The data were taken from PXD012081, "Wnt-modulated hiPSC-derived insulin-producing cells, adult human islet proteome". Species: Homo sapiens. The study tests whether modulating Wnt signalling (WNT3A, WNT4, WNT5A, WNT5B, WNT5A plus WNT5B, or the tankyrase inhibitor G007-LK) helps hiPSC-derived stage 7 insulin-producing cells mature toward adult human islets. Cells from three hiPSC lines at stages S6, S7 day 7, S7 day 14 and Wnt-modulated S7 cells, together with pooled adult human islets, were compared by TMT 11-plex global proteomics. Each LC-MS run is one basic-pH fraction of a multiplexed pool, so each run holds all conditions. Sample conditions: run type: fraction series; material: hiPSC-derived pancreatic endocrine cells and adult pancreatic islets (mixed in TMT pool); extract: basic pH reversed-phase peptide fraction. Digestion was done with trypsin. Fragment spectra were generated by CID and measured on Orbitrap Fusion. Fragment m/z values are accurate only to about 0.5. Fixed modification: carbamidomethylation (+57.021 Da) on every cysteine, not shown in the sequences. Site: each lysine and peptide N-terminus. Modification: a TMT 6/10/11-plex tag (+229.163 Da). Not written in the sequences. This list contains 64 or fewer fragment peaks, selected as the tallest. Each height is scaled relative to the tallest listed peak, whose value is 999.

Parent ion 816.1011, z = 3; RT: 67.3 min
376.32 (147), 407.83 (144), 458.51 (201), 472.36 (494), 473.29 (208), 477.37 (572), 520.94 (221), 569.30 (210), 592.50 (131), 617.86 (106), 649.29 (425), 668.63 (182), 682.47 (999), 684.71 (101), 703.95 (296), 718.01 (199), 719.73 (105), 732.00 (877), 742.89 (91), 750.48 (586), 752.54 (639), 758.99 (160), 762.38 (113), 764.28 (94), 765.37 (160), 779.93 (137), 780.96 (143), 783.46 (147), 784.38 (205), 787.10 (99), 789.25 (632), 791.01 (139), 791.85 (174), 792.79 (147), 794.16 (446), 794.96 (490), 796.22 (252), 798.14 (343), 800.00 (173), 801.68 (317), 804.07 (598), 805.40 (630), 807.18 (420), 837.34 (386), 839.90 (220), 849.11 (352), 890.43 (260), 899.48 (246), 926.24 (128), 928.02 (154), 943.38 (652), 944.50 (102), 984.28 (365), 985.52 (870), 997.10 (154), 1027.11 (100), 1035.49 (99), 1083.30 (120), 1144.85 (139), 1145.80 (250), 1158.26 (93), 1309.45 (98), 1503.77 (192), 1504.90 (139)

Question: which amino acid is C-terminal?
Lysine, written K.

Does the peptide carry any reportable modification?
No reportable modification.

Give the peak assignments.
{"y1": 376.32, "b5 2+": 407.83, "b2 or b6 2+": 472.36, "y2": 477.37, "b7 2+": 520.94, "b8 2+": 569.30, "y3": 592.50, "b9 2+": 617.86, "y4": 649.29, "b10 2+": 682.47, "y11 2+": 703.95, "b11 2+": 732.00, "y5": 750.48, "y12 2+": 752.54, "b12 2+": 805.40, "y6": 837.34, "b13-H2O 2+": 839.90, "b13 2+": 849.11, "b14-H2O 2+": 890.43, "b14 2+": 899.48, "b15 2+": 928.02, "b6": 943.38, "b6 M+1": 944.50, "y7": 984.28, "b16 2+": 985.52, "b17-H2O 2+": 1027.11, "y8": 1083.30, "y10": 1309.45, "y12": 1503.77, "y12 M+1": 1504.90}

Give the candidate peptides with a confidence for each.
#1 IERGEEPPPEVFSTGDTK [99%]

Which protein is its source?
AT-rich interactive domain-containing protein 1B (ARID1B, Q8NFD5), residues 1226 to 1243.

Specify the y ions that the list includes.
y1, y2, y3, y4, y5, y6, y7, y8, y10, y11 and y12.

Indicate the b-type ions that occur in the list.
b5, b6, b7, b8, b9, b10, b11, b12, b13, b14, b15 and b16.

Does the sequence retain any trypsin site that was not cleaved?
Uncut after R3; total 1.